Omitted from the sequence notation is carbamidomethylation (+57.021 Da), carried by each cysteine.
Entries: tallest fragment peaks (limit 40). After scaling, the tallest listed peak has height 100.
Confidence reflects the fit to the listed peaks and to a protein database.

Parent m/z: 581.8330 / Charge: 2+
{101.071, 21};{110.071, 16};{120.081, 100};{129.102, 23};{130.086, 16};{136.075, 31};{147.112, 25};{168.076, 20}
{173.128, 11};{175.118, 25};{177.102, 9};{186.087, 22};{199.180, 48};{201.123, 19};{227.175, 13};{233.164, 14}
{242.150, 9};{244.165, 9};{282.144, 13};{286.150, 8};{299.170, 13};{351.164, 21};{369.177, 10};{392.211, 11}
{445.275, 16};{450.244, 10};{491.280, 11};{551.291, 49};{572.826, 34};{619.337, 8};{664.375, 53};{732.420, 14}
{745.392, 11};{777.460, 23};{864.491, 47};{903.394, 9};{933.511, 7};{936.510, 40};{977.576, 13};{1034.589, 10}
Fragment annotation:
| m/z | ion |
|---|---|
| 175.118 | y1 |
| 450.244 | y3 |
| 551.291 | y4 |
| 664.375 | y5 |
| 777.460 | y6 |
| 864.491 | y7 |
| 977.576 | y8 |
| 1034.589 | y9 |
| 186.087 | b2 |
| 299.170 | b3 |
| 286.150 | y2-NH3 |
| 168.076 | b2-H2O |
| 282.144 | b3-NH3 |
| 369.177 | b4-NH3 |
| 101.071 | a1 |
| 572.826 | precursor-H2O²⁺ |
| 173.128 | int(LS-CO) |
| 199.180 | int(LI-CO) |
| 201.123 | int(LS) |
| 227.175 | int(LI) |
| 120.081 | imm. F |
Likeliest peptide: QGLSLITFQR, 99%
Formula: C52H87N15O15
Calculated monoisotopic mass: 1161.6506 Da
Mass error: +0.7 ppm
Share of listed intensity explained: 65%
Bonds covered: 8 of 9
Precursor neutral mass: 1161.651 Da

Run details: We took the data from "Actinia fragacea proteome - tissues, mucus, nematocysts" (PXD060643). The sample derives from Actinia fragacea. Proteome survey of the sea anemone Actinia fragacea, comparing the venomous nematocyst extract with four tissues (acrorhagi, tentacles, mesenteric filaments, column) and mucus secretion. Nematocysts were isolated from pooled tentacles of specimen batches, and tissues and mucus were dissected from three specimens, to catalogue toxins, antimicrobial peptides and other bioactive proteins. SDT lysis with sonication (tissues homogenised), FASP with trypsin digestion, C18 desalting; nano-LC-MS/MS on PepMap C18 column, Q Exactive HF, positive mode, data-dependent top-15 acquisition. Experimental condition: material: nematocysts; extract: SDT buffer protein extract, trypsin digest. The peptides result from digestion with trypsin. The instrument used was Q Exactive HF.